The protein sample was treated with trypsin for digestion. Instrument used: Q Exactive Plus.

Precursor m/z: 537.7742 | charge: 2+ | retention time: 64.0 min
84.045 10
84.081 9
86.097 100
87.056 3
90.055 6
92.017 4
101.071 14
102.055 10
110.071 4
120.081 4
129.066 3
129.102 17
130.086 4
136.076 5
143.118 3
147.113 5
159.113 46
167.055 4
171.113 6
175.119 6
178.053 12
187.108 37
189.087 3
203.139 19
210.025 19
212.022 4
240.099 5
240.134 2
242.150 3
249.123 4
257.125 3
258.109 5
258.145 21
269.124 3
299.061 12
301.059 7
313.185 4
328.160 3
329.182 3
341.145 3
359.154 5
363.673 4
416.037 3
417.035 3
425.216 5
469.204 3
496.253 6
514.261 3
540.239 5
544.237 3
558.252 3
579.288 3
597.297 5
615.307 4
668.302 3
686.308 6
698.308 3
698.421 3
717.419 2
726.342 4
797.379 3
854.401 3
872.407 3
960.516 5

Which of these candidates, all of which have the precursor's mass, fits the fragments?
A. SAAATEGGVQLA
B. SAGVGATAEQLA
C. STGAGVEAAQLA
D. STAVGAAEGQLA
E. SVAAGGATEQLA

Selected: E, SVAAGGATEQLA. The b and y ion matches total 3 for A, 4 for B, 4 for C, 4 for D and 8 for E.

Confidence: near certain, 99%
Peak annotations: 84.045 immonium E-H2O, 86.097 immonium L/I, 90.055 y1, 101.071 immonium Q, 102.055 immonium E, 129.066 int(AG), 143.118 int(VA-CO), 159.113 a2, 171.113 int(VA), 187.108 b2, 203.139 y2, 240.099 int(EQ-H2O), 240.134 b3-H2O, 242.150 int(QL), 257.125 int(AAGG), 258.109 int(EQ), 258.145 b3, 313.185 y3-H2O, 329.182 b4, 341.145 int(TEQ-H2O), 359.154 int(TEQ), 425.216 b6-H2O, 496.253 b7-H2O, 514.261 b7, 597.297 b8-H2O, 615.307 b8, 726.342 b9-H2O, 854.401 b10-H2O, 872.407 b10